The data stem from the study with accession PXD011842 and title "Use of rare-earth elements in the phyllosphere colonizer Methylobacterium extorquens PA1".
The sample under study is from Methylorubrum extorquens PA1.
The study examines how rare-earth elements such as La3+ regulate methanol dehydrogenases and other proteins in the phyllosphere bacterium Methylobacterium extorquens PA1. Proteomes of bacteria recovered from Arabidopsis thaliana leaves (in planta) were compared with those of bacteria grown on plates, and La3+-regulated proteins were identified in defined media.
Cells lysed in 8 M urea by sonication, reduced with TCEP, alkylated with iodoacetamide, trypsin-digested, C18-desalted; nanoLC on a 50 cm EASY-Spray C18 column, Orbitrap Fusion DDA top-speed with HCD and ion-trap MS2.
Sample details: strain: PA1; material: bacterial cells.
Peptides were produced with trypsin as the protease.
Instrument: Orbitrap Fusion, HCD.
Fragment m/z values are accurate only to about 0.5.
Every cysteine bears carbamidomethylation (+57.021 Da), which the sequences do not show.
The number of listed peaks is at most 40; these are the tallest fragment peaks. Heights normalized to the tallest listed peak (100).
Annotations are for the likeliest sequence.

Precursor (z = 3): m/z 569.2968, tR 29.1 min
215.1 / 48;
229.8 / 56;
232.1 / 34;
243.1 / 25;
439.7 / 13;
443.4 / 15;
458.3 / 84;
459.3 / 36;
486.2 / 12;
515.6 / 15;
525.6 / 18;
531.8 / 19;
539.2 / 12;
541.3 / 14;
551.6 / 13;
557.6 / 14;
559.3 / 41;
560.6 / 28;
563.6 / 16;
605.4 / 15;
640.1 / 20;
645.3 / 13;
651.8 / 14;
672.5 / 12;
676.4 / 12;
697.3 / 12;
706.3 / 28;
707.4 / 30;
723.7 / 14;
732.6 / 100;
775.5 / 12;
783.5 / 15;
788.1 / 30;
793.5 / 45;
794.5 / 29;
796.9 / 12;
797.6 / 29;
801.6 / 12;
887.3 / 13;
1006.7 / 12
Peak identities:
m/z 232.1: y2 +GR
m/z 458.3: y4 +PE
m/z 229.8: y4^2
m/z 559.3: y5 +T
m/z 706.3: y6 +F
m/z 793.5: y7 +S
m/z 640.1: y11^2
m/z 732.6: y13^2 +GK
m/z 796.9: y14^2 +E
m/z 531.8: y14^3
m/z 243.1: b2 +IE
m/z 541.3: y5-H2O
m/z 563.6: prec-H2O^3
m/z 459.3: y4 isotope
m/z 794.5: y7 isotope
Proposed peptides: {"IEGKDKEISFTPEGR": 0.99}
PTMs: none
Elemental formula: C74H120N20O26
Error: +0.2 ppm
Backbone bonds with an ion: 8 of 14
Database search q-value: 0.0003
Neutral mass: 1704.869 Da
Residues the ladder does not order: G3-K4, D5-I8, P12-E13, G14-R15